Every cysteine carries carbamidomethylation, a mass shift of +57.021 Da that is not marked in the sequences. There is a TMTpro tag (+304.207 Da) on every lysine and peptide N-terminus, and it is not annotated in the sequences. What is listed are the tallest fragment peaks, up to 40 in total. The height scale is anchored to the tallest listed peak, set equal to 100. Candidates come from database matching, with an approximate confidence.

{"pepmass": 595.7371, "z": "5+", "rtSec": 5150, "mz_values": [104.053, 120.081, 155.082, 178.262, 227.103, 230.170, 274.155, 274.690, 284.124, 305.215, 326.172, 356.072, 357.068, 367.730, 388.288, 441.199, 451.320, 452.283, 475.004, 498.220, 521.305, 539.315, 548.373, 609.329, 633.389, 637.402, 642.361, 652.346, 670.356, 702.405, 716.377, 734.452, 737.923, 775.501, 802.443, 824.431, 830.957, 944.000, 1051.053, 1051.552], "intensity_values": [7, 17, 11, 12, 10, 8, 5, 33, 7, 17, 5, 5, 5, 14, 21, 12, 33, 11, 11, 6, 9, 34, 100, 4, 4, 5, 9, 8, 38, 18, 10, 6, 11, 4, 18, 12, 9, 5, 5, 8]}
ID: FSMPGFKAEGPEVDVNLPK (99%)
PTMs: only the fixed ones | Chemical formula: C118[13C]21H219N25[15N]6O37S | Precursor mass error: +1.2 ppm | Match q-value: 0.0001 | Protein match: AHNAK nucleoprotein (Ahnak, E9Q616) | Species: Mus musculus | Precursor neutral mass: 2973.649 Da
Fragment annotation: y1 451.320; y2 548.373; y2^2 274.690; y4 775.501; b1 452.283; b2 539.315; b3 670.356; b5 824.431; b7^2 702.405; b8^2 737.923; b9^2 802.443; b10^2 830.957; b12^2 944.000; b14^2 1051.053; b2-H2O 521.305; b3-H2O 652.346; a3 642.361; int. PG 155.082; int. PE 227.103; int. EGP 284.124; int. PEV 326.172; int. PEVD 441.199; int. KAE 633.389; int. GFK 637.402; int. PGFK 734.452; imm M 104.053; imm F 120.081; tag ion 305.215; b14^2 13C 1051.552

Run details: Sample origin: Mus musculus. Sample conditions: material: heart. The sample was digested using trypsin. Instrument used: Orbitrap Fusion Lumos. Fragmentation used: HCD.